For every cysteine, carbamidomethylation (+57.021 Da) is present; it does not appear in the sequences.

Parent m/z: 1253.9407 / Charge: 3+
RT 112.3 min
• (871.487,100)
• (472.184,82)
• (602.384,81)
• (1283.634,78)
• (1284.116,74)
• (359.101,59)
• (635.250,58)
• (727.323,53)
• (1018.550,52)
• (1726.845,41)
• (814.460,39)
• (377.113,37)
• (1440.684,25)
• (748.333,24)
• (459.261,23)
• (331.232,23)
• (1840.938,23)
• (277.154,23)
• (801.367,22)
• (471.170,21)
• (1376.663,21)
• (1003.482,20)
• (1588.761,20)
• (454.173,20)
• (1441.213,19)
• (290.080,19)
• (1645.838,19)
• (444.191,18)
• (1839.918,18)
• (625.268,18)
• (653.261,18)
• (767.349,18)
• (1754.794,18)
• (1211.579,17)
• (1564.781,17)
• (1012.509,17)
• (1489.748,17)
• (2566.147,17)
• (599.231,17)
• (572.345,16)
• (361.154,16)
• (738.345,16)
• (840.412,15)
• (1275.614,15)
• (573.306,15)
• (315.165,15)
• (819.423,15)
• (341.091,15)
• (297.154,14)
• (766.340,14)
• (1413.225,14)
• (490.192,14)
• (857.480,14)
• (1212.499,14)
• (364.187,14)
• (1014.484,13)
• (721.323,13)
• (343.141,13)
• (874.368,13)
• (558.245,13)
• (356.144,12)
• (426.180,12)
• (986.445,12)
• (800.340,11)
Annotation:
331.23	y3 +LAK
602.38	y6 +GTL
814.46	y8 +PD
871.49	y9 +G
1018.55	y10 +F
1564.78	y15
1840.94	y17 +LY
1284.12	y24++
1441.21	y28++
290.08	b2 +EC
377.11	b3 +S
490.19	b4 +I
653.26	b5 +Y
766.34	b6 +L
1275.61	y24-NH3++
1726.85	y33-H2O++
359.10	b3-H2O
472.18	b4-H2O
635.25	b5-H2O
748.33	b6-H2O
625.27	a5
738.35	a6
277.15	int IY
315.17	int IGGS
343.14	int CSI-H2O
356.14	int PEE
361.15	int CSI
364.19	int SIY
471.17	int PEED
599.23	int PEEDAG
Hits:
1. ECSIYLIGGSIPEEDAGKLYN(deam)TCAVFGPDGTLLAK (confidence 30%)
2. ECSIYLIGGSIPEEDAGKLYNTCAVFGPDGTLLAK with an M+1 precursor (confidence 20%)
3. none of these (confidence 50%)
Either deamidation, or the instrument picked a heavier isotope.
Observed mass: 3758.800 Da

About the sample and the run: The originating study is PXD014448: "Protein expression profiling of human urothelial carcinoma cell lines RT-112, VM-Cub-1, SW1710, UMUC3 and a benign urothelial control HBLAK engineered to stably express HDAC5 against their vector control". The sample was sourced from Homo sapiens. Sample conditions: strain: UM-UC-3; material: cultured cells; genotype: empty vector control; health: urothelial carcinoma; medium: DMEM GlutaMAX with 10% fetal calf serum. Peptides were generated by digestion with trypsin. The instrument was Q Exactive, and the fragmentation method was HCD.